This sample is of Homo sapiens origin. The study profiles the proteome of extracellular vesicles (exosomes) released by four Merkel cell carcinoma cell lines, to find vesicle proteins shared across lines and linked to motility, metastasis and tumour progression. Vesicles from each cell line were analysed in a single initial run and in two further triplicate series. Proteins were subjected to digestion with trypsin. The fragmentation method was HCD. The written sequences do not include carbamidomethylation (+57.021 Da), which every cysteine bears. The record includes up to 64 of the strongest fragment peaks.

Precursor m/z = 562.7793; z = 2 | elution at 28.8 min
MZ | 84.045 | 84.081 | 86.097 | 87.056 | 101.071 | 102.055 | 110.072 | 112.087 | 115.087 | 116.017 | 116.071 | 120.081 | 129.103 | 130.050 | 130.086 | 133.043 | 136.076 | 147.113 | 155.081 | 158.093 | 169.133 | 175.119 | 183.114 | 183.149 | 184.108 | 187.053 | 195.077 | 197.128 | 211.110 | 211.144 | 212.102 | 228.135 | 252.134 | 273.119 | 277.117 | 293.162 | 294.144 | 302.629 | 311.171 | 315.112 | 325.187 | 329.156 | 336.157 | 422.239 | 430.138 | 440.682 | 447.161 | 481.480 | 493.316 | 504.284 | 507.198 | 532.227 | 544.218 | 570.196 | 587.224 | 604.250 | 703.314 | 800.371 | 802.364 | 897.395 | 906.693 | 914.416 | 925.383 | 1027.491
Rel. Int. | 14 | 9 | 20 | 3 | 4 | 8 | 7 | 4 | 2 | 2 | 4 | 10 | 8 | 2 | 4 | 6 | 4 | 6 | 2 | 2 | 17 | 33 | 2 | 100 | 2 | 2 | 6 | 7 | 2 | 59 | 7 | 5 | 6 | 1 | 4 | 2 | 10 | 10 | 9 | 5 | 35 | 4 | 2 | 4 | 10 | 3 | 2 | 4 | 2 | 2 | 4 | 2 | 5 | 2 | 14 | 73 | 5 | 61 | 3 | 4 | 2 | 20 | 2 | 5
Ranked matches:
1. PLNPVPGCN(deam)R, probability 0.99
Calculated monoisotopic mass: 1123.5444 Da | Share of listed intensity explained: 78% | Bonds covered: 7 of 9 | Protein: Cation-independent mannose-6-phosphate receptor (IGF2R, P11717) | Location: 816-825 | Species: Homo sapiens
Interpreted peaks: 183.149 [a_2+] | 604.250 [y_5+] | 800.371 [y_7+] | 211.144 [b_2+] | 325.187 [b_3+] | 175.119 [y_1+] | 914.416 [y_8+] | 86.097 [L/I immonium] | 169.133 [internal-PV-CO] | 587.224 [y_5-NH3+] | 302.629 [y_5++] | 430.138 [internal-PGCN(deam)] | 311.171 [internal-NPV] | 212.102 [internal-NP] | 197.128 [internal-PV] | 133.043 [C(cam) immonium] | 315.112 [internal-PGC] | 228.135 [internal-LN] | 703.314 [y_6+] | 1027.491 [y_9+] | 897.395 [y_8-NH3+] | 422.239 [b_4+] | 507.198 [y_4+] | 112.087 [R-NH3 immonium] | 87.056 [N immonium] | 155.081 [internal-PG] | 184.108 [internal-NP-CO] | 504.284 [b_5-NH3+] | 158.093 [y_1-NH3+] | 273.119 [y_2-NH3+]